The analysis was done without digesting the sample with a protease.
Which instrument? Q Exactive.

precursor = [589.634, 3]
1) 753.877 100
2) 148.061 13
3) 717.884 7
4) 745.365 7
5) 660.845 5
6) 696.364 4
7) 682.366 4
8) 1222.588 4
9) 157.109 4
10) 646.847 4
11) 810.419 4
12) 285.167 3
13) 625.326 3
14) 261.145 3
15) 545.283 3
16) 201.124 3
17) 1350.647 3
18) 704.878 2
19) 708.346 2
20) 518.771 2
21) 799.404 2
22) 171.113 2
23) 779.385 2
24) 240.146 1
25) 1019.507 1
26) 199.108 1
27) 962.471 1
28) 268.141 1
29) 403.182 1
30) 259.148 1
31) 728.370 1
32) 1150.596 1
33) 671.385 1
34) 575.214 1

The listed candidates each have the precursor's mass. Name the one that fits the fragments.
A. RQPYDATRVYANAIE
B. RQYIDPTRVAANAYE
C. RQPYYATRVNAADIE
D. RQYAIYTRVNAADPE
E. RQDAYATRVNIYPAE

Answer: C
A count of matched b and y ions gives 9 for A, 3 for B, 12 for C, 3 for D and 4 for E.

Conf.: 0.99
Peak assignments:
y1	148.061
y2	261.145
b2-NH3	268.141
b2	285.167
b8 2+	518.771
b4	545.283
b10 2+	625.326
b11 2+	660.845
b12 2+	696.364
b5	708.346
b13-NH3 2+	745.365
b13 2+	753.877
b6	779.385
b14 2+	810.419
b8-NH3	1019.507